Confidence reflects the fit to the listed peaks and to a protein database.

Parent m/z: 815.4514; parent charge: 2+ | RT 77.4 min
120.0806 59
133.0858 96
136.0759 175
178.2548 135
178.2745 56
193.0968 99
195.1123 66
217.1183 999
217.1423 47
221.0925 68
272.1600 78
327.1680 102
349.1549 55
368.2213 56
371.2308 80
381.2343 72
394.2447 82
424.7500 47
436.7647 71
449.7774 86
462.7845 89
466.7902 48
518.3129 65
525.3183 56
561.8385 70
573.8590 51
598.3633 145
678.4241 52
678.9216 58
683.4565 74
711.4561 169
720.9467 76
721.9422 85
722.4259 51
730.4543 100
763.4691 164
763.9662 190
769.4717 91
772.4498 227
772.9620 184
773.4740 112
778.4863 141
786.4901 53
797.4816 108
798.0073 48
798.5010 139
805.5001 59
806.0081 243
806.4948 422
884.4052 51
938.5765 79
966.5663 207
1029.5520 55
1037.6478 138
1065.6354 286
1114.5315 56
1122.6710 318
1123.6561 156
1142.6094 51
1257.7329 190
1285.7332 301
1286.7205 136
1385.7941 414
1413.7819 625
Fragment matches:
imm. Y	136.08
y2	217.12
b3	272.16
y3-H2O	327.17
b12++	561.84
b6	598.36
a7	683.46
b7	711.46
a10	938.58
b10	966.57
a11	1037.65
b11	1065.64
b12	1122.67
a13	1257.73
b13	1285.73
a14	1385.79
b14	1413.78
Suggested sequence: SALLGRIPSAVGYQPT (99%)
Elemental formula: C73H120N20O22; Calculated mass: 1628.8886 Da; Intensity explained: 49%; Cleavages seen: 8 of 15; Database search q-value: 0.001; Protein match: ATP synthase F(1) complex subunit beta, mitochondrial (ATP5F1B, P06576); Protein's organism: Homo sapiens; Observed mass: 1628.888 Da; Order not shown by the fragments: S1-L3, L4-R6, P8-A10, P15-T16

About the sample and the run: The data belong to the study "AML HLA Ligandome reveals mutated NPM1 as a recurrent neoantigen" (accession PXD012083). Sample species: Homo sapiens. The study profiles HLA class I and class II (HLA-DR) ligandomes of primary acute myeloid leukemia tumor samples and two AML cell lines to look for endogenous neoantigens from recurrent shared mutations such as NPM1. Thirteen patient PBMC samples were each measured three times with complementary acquisition methods on an Orbitrap Elite, and the cell lines were measured on a Fusion Lumos. Protease treatment was omitted before the peptides were measured. The spectra were recorded with HCD fragmentation.